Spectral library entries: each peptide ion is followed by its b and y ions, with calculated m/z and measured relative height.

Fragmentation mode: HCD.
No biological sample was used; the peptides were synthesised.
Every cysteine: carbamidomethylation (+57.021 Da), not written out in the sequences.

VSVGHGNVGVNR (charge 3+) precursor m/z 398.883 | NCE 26
```text
moz: 175.119, ab: 4.0, ion: y1
moz: 187.108, ab: 16.0, ion: b2
moz: 289.162, ab: 5.0, ion: y2
moz: 388.230, ab: 4.0, ion: y3
moz: 426.725, ab: 35.0, ion: y8++
moz: 445.252, ab: 26.0, ion: y4
moz: 455.236, ab: 42.0, ion: y9++
moz: 504.770, ab: 32.0, ion: y10++
moz: 544.320, ab: 6.0, ion: y5
moz: 548.286, ab: 100.0, ion: y11++
moz: 651.321, ab: 6.0, ion: b7
moz: 658.363, ab: 7.0, ion: y6
moz: 715.385, ab: 35.0, ion: y7
moz: 807.411, ab: 1.0, ion: b9
moz: 852.443, ab: 2.0, ion: y8
moz: 909.465, ab: 7.0, ion: y9
```

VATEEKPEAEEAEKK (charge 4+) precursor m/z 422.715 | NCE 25
```text
moz: 147.113, ab: 5.0, ion: y1
moz: 171.113, ab: 25.0, ion: b2
moz: 238.147, ab: 4.0, ion: y4++
moz: 272.160, ab: 1.0, ion: b3
moz: 275.208, ab: 10.0, ion: y2
moz: 302.669, ab: 3.0, ion: y5++
moz: 344.173, ab: 4.0, ion: y9+++
moz: 367.190, ab: 2.0, ion: y6++
moz: 402.709, ab: 4.0, ion: y7++
moz: 404.250, ab: 3.0, ion: y3
moz: 429.886, ab: 3.0, ion: y11+++
moz: 467.230, ab: 8.0, ion: y8++
moz: 472.900, ab: 4.0, ion: y12+++
moz: 475.287, ab: 8.0, ion: y4
moz: 506.582, ab: 100.0, ion: y13+++
moz: 514.583, ab: 1.0, ion: b14+++
moz: 515.756, ab: 17.0, ion: y9++
moz: 530.262, ab: 41.0, ion: y14+++
moz: 579.804, ab: 7.0, ion: y10++
moz: 604.330, ab: 8.0, ion: y5
moz: 644.325, ab: 29.0, ion: y11++
moz: 708.846, ab: 32.0, ion: y12++
moz: 733.373, ab: 3.0, ion: y6
moz: 759.370, ab: 9.0, ion: y13++
moz: 804.410, ab: 2.0, ion: y7
moz: 1030.505, ab: 9.0, ion: y9
```

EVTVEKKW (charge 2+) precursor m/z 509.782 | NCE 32
```text
moz: 205.097, ab: 41.0, ion: y1
moz: 229.118, ab: 39.0, ion: b2
moz: 330.166, ab: 35.0, ion: b3
moz: 333.192, ab: 69.0, ion: y2
moz: 345.203, ab: 18.0, ion: y5++
moz: 395.727, ab: 65.0, ion: y6++
moz: 445.261, ab: 19.0, ion: y7++
moz: 461.287, ab: 49.0, ion: y3
moz: 590.330, ab: 71.0, ion: y4
moz: 689.398, ab: 43.0, ion: y5
moz: 790.446, ab: 100.0, ion: y6
moz: 814.467, ab: 25.0, ion: b7
```

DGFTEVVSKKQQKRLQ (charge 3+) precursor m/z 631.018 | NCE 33
```text
moz: 147.076, ab: 54.0, ion: y1
moz: 173.056, ab: 10.0, ion: b2
moz: 260.160, ab: 2.0, ion: y2
moz: 320.124, ab: 25.0, ion: b3
moz: 400.741, ab: 2.0, ion: y6++
moz: 416.262, ab: 10.0, ion: y3
moz: 421.172, ab: 14.0, ion: b4
moz: 464.788, ab: 10.0, ion: y7++
moz: 528.835, ab: 14.0, ion: y8++
moz: 544.357, ab: 9.0, ion: y4
moz: 550.214, ab: 5.0, ion: b5
moz: 572.352, ab: 52.0, ion: y9++
moz: 610.320, ab: 2.0, ion: b11++
moz: 621.886, ab: 76.0, ion: y10++
moz: 649.283, ab: 2.0, ion: b6
moz: 671.420, ab: 76.0, ion: y11++
moz: 672.415, ab: 34.0, ion: y5
moz: 735.941, ab: 67.0, ion: y12++
moz: 786.465, ab: 100.0, ion: y13++
moz: 800.474, ab: 20.0, ion: y6
moz: 859.999, ab: 8.0, ion: y14++
moz: 928.569, ab: 15.0, ion: y7
moz: 1056.664, ab: 4.0, ion: y8
moz: 1143.696, ab: 8.0, ion: y9
moz: 1242.764, ab: 2.0, ion: y10
```

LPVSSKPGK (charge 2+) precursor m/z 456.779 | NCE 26
```text
moz: 211.144, ab: 11.0, ion: b2
moz: 301.187, ab: 5.0, ion: y3
moz: 310.213, ab: 3.0, ion: b3
moz: 351.711, ab: 3.0, ion: y7++
moz: 400.237, ab: 100.0, ion: y8++
moz: 516.314, ab: 3.0, ion: y5
moz: 603.346, ab: 26.0, ion: y6
moz: 612.372, ab: 1.0, ion: b6
moz: 702.414, ab: 21.0, ion: y7
moz: 799.467, ab: 8.0, ion: y8
```

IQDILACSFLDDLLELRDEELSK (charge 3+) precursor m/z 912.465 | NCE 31
```text
moz: 147.113, ab: 8.0, ion: y1
moz: 234.145, ab: 25.0, ion: y2
moz: 242.150, ab: 41.0, ion: b2
moz: 347.229, ab: 12.0, ion: y3
moz: 357.177, ab: 100.0, ion: b3
moz: 470.261, ab: 23.0, ion: b4
moz: 476.271, ab: 6.0, ion: y4
moz: 583.345, ab: 3.0, ion: b5
moz: 605.314, ab: 7.0, ion: y5
moz: 654.382, ab: 2.0, ion: b6
moz: 672.872, ab: 3.0, ion: y11++
moz: 720.341, ab: 3.0, ion: y6
moz: 730.386, ab: 4.0, ion: y12++
moz: 787.899, ab: 5.0, ion: y13++
moz: 814.413, ab: 1.0, ion: b7
moz: 844.441, ab: 7.0, ion: y14++
moz: 876.442, ab: 8.0, ion: y7
moz: 917.975, ab: 8.0, ion: y15++
moz: 961.491, ab: 19.0, ion: y16++
moz: 989.526, ab: 13.0, ion: y8
moz: 1041.507, ab: 25.0, ion: y17++
moz: 1077.025, ab: 44.0, ion: y18++
moz: 1118.569, ab: 15.0, ion: y9
moz: 1133.567, ab: 31.0, ion: y19++
moz: 1190.109, ab: 7.0, ion: y20++
moz: 1231.653, ab: 13.0, ion: y10
moz: 1247.623, ab: 18.0, ion: y21++
moz: 1311.652, ab: 1.0, ion: y22++
moz: 1344.737, ab: 12.0, ion: y11
moz: 1459.764, ab: 10.0, ion: y12
moz: 1574.791, ab: 15.0, ion: y13
moz: 1687.875, ab: 9.0, ion: y14
moz: 1834.943, ab: 4.0, ion: y15
moz: 1921.975, ab: 5.0, ion: y16
```

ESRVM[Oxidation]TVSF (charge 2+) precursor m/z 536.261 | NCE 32
```text
moz: 166.086, ab: 88.0, ion: y1
moz: 217.082, ab: 1.0, ion: b2
moz: 253.118, ab: 100.0, ion: y2
moz: 310.147, ab: 5.0, ion: b5++
moz: 360.671, ab: 8.0, ion: b6++
moz: 373.183, ab: 5.0, ion: b3
moz: 410.205, ab: 1.0, ion: b7++
moz: 453.721, ab: 6.0, ion: b8++
moz: 472.251, ab: 5.0, ion: b4
moz: 619.287, ab: 22.0, ion: b5
moz: 720.334, ab: 55.0, ion: b6
moz: 819.403, ab: 71.0, ion: b7
moz: 906.435, ab: 32.0, ion: b8
```

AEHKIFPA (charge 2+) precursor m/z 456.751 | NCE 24
```text
moz: 187.108, ab: 100.0, ion: y2
moz: 201.087, ab: 24.0, ion: b2
moz: 334.176, ab: 13.0, ion: y3
moz: 338.146, ab: 9.0, ion: b3
moz: 356.711, ab: 77.0, ion: y6++
moz: 363.700, ab: 8.0, ion: b6++
moz: 412.227, ab: 42.0, ion: b7++
moz: 421.232, ab: 38.0, ion: y7++
moz: 466.241, ab: 8.0, ion: b4
moz: 575.355, ab: 12.0, ion: y5
moz: 579.325, ab: 21.0, ion: b5
moz: 712.414, ab: 26.0, ion: y6
moz: 726.393, ab: 67.0, ion: b6
```

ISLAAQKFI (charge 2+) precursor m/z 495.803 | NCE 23
```text
moz: 132.102, ab: 14.0, ion: y1
moz: 201.123, ab: 65.0, ion: b2
moz: 279.170, ab: 4.0, ion: y2
moz: 314.207, ab: 15.0, ion: b3
moz: 385.245, ab: 6.0, ion: b4
moz: 395.745, ab: 27.0, ion: y7++
moz: 407.265, ab: 3.0, ion: y3
moz: 439.261, ab: 2.0, ion: y8++
moz: 535.324, ab: 4.0, ion: y4
moz: 584.340, ab: 2.0, ion: b6
moz: 606.361, ab: 16.0, ion: y5
moz: 677.398, ab: 71.0, ion: y6
moz: 712.435, ab: 3.0, ion: b7
moz: 790.482, ab: 100.0, ion: y7
moz: 877.514, ab: 14.0, ion: y8
```

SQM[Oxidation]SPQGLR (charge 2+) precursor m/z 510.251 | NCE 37
```text
moz: 175.119, ab: 18.0, ion: y1
moz: 216.098, ab: 57.0, ion: b2
moz: 285.672, ab: 13.0, ion: y5++
moz: 288.203, ab: 3.0, ion: y2
moz: 329.188, ab: 2.0, ion: y6++
moz: 345.224, ab: 21.0, ion: y3
moz: 363.133, ab: 10.0, ion: b3
moz: 450.165, ab: 2.0, ion: b4
moz: 473.283, ab: 10.0, ion: y4
moz: 570.336, ab: 100.0, ion: y5
moz: 657.368, ab: 89.0, ion: y6
moz: 804.403, ab: 49.0, ion: y7
```

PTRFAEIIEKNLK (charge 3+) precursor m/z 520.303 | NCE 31
```text
moz: 147.113, ab: 31.0, ion: y1
moz: 260.197, ab: 10.3, ion: y2
moz: 287.161, ab: 6.9, ion: b5++
moz: 351.682, ab: 51.7, ion: b6++
moz: 372.734, ab: 24.1, ion: y6++
moz: 374.240, ab: 10.3, ion: y3
moz: 408.224, ab: 27.6, ion: b7++
moz: 429.276, ab: 24.1, ion: y7++
moz: 502.335, ab: 20.7, ion: y4
moz: 573.314, ab: 10.3, ion: b5
moz: 593.335, ab: 3.4, ion: b10++
moz: 631.377, ab: 65.5, ion: y5
moz: 650.356, ab: 13.8, ion: b11++
moz: 680.901, ab: 3.4, ion: y11++
moz: 702.357, ab: 100.0, ion: b6
moz: 706.898, ab: 13.8, ion: b12++
moz: 731.425, ab: 17.2, ion: y12++
moz: 744.461, ab: 51.7, ion: y6
moz: 815.441, ab: 62.1, ion: b7
moz: 857.545, ab: 6.9, ion: y7
moz: 928.525, ab: 10.3, ion: b8
moz: 1057.568, ab: 6.9, ion: b9
```

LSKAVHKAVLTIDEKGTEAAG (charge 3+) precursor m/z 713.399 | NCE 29
```text
moz: 147.076, ab: 55.0, ion: y2
moz: 201.123, ab: 16.0, ion: b2
moz: 218.114, ab: 12.0, ion: y3
moz: 318.695, ab: 3.0, ion: b6++
moz: 329.218, ab: 10.0, ion: b3
moz: 382.742, ab: 29.0, ion: b7++
moz: 400.255, ab: 27.0, ion: b4
moz: 418.261, ab: 46.0, ion: b8++
moz: 467.795, ab: 85.0, ion: b9++
moz: 499.324, ab: 16.0, ion: b5
moz: 524.337, ab: 100.0, ion: b10++
moz: 574.861, ab: 69.0, ion: b11++
moz: 631.403, ab: 33.0, ion: b12++
moz: 633.320, ab: 17.0, ion: y7
moz: 688.917, ab: 20.0, ion: b13++
moz: 751.907, ab: 7.0, ion: y15++
moz: 753.438, ab: 17.0, ion: b14++
moz: 764.478, ab: 14.0, ion: b7
moz: 820.436, ab: 17.0, ion: y16++
moz: 835.515, ab: 15.0, ion: b8
moz: 845.996, ab: 6.0, ion: b16++
moz: 869.970, ab: 9.0, ion: y17++
moz: 877.390, ab: 63.0, ion: y9
moz: 896.520, ab: 18.0, ion: b17++
moz: 905.489, ab: 16.0, ion: y18++
moz: 934.583, ab: 28.0, ion: b9
moz: 961.041, ab: 19.0, ion: b18++
moz: 969.536, ab: 13.0, ion: y19++
moz: 990.474, ab: 42.0, ion: y10
moz: 996.560, ab: 41.0, ion: b19++
moz: 1013.052, ab: 9.0, ion: y20++
moz: 1047.667, ab: 16.0, ion: b10
moz: 1091.521, ab: 57.0, ion: y11
moz: 1148.715, ab: 12.0, ion: b11
moz: 1204.606, ab: 26.0, ion: y12
moz: 1261.799, ab: 6.0, ion: b12
moz: 1303.674, ab: 12.0, ion: y13
moz: 1374.711, ab: 8.0, ion: y14
moz: 1376.826, ab: 5.0, ion: b13
```